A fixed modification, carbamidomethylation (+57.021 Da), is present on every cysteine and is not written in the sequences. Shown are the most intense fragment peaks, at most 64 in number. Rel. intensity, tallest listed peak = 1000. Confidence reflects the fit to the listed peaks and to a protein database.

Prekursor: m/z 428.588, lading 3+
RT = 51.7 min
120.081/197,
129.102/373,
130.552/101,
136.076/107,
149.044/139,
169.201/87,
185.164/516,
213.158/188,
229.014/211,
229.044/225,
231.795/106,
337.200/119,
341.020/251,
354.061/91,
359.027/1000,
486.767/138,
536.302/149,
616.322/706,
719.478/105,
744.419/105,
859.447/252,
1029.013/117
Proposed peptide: VIVLDKPCLAR
Estimated confidence: near certain
Modified residues: only the fixed ones
Calculated monoisotopic mass: 1282.7431 Da
Matched intensity: 39%
Backbone bonds with an ion: 5 of 10
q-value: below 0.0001
Ion assignments: y5 616.322 | a2 185.164 | y7 859.447 | b2 213.158 | y9++ 536.302 | y8++ 486.767 | y6 744.419

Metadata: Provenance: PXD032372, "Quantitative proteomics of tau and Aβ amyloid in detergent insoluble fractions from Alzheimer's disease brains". The origin of the sample is Homo sapiens. Protease: trypsin. Peptides were fragmented with HCD and the spectra were recorded on Orbitrap Eclipse.